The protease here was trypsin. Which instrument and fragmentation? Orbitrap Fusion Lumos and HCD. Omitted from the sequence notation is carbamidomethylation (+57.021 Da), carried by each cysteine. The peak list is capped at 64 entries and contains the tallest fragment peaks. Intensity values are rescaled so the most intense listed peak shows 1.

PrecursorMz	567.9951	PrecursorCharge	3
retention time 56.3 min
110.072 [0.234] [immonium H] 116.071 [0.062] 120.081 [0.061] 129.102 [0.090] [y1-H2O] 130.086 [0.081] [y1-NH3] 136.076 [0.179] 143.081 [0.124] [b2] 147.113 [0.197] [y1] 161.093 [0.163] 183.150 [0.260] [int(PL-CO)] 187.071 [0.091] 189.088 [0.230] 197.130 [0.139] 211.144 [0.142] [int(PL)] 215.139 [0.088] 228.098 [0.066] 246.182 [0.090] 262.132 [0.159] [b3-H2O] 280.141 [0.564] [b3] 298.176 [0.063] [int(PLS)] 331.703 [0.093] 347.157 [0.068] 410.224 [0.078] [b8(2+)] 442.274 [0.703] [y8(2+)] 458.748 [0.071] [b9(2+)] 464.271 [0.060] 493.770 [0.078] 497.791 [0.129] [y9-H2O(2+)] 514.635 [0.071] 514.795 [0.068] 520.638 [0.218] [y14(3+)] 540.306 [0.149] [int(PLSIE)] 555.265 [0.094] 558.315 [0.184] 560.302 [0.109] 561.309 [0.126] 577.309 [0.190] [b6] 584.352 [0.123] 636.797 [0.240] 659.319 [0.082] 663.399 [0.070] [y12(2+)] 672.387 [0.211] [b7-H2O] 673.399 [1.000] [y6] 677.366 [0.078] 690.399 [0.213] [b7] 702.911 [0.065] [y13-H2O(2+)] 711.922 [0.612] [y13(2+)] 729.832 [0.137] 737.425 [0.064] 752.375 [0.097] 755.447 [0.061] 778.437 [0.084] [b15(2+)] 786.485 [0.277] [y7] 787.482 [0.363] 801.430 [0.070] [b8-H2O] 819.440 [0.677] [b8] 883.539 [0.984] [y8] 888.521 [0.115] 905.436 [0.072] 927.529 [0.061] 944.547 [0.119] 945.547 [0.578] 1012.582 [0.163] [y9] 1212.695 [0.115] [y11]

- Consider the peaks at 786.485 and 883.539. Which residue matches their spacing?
  The distance between the peaks is 97.054, which fits the residue mass of proline (P), 97.053.

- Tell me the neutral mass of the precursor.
  Result 1700.963 Da; calc: (m/z − 1.00728) × 3.

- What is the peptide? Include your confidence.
  AAHPLSIEPIGVRVDK [near certain]